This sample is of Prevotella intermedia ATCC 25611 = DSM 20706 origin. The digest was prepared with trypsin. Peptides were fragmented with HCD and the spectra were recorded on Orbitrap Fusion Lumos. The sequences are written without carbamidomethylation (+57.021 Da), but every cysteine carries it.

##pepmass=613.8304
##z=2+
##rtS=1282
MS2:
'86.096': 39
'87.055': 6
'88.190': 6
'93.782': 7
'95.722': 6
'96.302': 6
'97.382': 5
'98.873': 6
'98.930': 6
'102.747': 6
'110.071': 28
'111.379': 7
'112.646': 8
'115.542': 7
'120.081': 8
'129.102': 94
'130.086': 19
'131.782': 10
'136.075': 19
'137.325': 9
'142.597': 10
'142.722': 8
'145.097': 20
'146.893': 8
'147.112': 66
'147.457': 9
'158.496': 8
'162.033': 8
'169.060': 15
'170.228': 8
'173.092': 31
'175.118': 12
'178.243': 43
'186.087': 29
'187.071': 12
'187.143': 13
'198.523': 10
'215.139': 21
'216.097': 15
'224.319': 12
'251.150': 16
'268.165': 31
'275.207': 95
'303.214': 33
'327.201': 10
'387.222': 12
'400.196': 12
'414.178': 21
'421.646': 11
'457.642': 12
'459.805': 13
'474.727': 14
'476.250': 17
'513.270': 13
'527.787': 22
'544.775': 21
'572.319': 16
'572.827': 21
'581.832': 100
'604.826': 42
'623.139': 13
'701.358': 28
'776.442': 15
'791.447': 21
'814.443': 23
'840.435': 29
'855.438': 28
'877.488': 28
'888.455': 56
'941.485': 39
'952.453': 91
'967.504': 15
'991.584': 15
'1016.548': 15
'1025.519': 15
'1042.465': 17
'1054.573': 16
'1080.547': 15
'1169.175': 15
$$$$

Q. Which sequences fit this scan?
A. {"ATITFM[Oxidation]RDKK": 0.99}

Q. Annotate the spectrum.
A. 86.096 imm L/I, 120.081 imm F, 129.102 y(1)-H2O, 130.086 y(1)-NH3, 145.097 a(2), 147.112 y(1), 173.092 b(2), 268.165 b(3)-H2O, 275.207 y(2), 387.222 b(4), 527.787 y(8)(2+), 581.832 precursor-CH4SO(2+), 604.826 precursor-H2O(2+), 776.442 y(6)-CH4SO, 840.435 y(6), 877.488 y(7)-CH4SO, 888.455 b(8)-CH4SO, 941.485 y(7), 952.453 b(8), 1016.548 b(9)-CH4SO, 1054.573 y(8), 1080.547 b(9)